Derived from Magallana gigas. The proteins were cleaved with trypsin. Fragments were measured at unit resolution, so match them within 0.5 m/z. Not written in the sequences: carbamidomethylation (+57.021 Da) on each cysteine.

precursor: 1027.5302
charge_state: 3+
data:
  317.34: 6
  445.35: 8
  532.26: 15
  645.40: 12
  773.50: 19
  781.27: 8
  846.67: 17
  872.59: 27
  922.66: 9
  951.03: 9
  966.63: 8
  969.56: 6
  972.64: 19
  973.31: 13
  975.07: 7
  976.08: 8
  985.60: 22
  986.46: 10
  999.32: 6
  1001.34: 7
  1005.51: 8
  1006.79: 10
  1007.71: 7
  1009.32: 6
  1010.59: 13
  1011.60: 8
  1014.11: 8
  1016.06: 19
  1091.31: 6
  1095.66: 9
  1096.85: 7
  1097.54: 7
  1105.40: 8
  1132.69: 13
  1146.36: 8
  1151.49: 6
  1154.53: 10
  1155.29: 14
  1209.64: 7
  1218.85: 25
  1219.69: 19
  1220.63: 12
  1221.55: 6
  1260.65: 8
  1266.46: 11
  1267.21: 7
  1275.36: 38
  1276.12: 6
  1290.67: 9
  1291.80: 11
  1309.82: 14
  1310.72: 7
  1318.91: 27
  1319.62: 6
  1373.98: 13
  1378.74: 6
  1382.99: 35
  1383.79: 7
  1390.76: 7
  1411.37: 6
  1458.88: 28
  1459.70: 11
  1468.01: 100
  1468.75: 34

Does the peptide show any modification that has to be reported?
No, nothing to report.

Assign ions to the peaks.
| m/z | ion |
|---|---|
| 317.34 | y3 +GLK |
| 445.35 | y4 +Q |
| 532.26 | y5 +S |
| 645.40 | y6 +I |
| 773.50 | y7 +Q |
| 872.59 | y8 +V |
| 985.60 | y9 +I |
| 1132.69 | y10 +F |
| 1219.69 | y11 +S |
| 1290.67 | y12 +A |
| 781.27 | b6 |
| 1390.76 | b12 |
| 975.07 | b18++ |
| 1105.40 | b20++ +FI |
| 1154.53 | b21++ +V |
| 1218.85 | b22++ +Q |
| 1275.36 | b23++ +I |
| 1318.91 | b24++ +S |
| 1411.37 | b26++ +QG |
| 1468.01 | b27++ +L |
| 1209.64 | b22-H2O++ |
| 1309.82 | b24-H2O++ |
| 1458.88 | b27-H2O++ |
| 1373.98 | y25-H2O++ or b25-H2O++ |
| 1382.99 | y25++ or b25++ |
| 986.46 | y9 isotope |

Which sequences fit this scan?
{"NSDMFWKPTIAVEGDVASFIVQISQGLK": "99%"}

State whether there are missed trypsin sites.
No missed sites.

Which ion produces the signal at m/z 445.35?
You are looking at y4 at m/z 445.35, which corresponds to the last 4 residues (QGLK), charge 1+.

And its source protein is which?
2-hydroxyacyl-CoA lyase 2 (CGI_10016018, K1QG61), residues 389 to 416; the same sequence is also encoded elsewhere (other genes: 1).